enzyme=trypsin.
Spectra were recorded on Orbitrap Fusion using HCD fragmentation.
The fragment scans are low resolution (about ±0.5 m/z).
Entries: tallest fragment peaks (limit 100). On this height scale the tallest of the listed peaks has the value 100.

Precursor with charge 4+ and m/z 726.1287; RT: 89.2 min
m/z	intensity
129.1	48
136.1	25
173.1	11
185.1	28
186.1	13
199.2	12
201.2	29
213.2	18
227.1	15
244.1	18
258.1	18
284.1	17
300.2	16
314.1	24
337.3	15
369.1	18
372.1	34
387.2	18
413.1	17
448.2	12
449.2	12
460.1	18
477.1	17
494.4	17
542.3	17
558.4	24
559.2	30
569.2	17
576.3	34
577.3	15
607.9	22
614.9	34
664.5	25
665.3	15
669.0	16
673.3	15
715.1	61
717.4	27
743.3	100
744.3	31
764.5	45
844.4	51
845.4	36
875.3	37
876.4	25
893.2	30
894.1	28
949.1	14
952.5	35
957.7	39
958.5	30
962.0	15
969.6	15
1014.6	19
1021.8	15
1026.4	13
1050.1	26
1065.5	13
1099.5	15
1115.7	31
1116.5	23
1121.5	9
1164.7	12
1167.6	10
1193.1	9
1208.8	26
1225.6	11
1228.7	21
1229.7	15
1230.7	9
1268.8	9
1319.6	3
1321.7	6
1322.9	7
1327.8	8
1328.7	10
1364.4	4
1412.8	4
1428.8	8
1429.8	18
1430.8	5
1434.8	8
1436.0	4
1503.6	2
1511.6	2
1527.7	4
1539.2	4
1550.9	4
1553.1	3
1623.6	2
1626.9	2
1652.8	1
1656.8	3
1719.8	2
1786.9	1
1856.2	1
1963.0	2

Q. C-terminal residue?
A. K, that is, lysine.

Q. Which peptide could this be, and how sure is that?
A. QGQYVPMAIEEQVTVIYAGVRGHLDK
Probability correct: 95%

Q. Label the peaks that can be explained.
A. y1-H2O (129.1), imm(Y) (136.1), y2-H2O (244.1), b3 (314.1), b6 2+ (337.3), y4-H2O (494.4), y10 2+ or b5-H2O (558.4), b5-NH3 or b10 2+ (559.2), y5 (569.2), b5 (576.3), b5 isotope (577.3), y11 2+ (614.9), y12 2+ (664.5), b6 (673.3), y13 2+ (715.1), y14 2+ (764.5), b8 (875.3), b8 isotope (876.4), y16 2+ (893.2), y9 (952.5), y17 2+ (957.7), b10-H2O (1099.5), y10 (1115.7), y10 isotope (1116.5), b21 2+ (1167.6), y11 (1228.7), y11 isotope (1229.7), y12 (1327.8), y13 (1428.8), y14 (1527.7), b15-NH3 (1656.8), b16 (1786.9)